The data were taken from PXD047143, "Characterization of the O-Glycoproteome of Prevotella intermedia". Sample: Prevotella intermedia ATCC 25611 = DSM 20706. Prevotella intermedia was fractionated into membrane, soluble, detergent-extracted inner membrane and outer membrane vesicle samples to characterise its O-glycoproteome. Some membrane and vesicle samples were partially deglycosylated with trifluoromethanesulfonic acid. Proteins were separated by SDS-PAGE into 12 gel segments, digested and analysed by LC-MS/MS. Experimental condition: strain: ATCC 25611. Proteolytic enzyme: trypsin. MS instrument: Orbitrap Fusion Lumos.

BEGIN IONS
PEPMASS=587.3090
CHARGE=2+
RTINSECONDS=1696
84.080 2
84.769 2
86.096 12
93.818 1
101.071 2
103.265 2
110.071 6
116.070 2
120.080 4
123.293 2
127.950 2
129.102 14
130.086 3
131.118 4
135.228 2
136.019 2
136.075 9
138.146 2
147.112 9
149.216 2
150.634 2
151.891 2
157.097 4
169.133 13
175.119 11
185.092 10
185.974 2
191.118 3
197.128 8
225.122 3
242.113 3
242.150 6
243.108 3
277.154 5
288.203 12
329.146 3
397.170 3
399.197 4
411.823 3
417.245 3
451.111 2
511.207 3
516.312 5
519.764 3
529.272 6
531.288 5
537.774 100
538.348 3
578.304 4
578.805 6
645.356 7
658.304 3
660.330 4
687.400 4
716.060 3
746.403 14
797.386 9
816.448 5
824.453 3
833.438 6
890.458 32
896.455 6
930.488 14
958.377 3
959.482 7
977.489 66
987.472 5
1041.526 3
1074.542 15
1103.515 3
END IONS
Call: VPSGSTEVELR - very strong, 99%
PTMs: none
Elemental formula: C49H84N14O19
Precursor error: -0.2 ppm
Bonds covered: 10 of 10
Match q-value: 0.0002
Source protein: Cell shape-determining protein MreB (mreB, A0A0S3ULS5)
Location: 119-129
Organism: Prevotella intermedia
Precursor neutral mass: 1172.603 Da
Specificity: one end was not made by the enzyme
Assignments: 86.10 (immonium L/I), 157.10 (internal-PS-CO), 169.13 (a2), 175.12 (y1), 185.09 (internal-PS), 197.13 (b2), 242.11 (internal-PSG), 288.20 (y2), 329.15 (internal-PSGS), 417.25 (y3), 516.31 (y4), 537.77 (y10^2+), 578.30 (precursor-H2O^2+), 578.81 (precursor-H2O^2+ isotope), 645.36 (y5), 658.30 (b7), 746.40 (y6), 833.44 (y7), 890.46 (y8), 959.48 (y9-H2O), 977.49 (y9), 1074.54 (y10)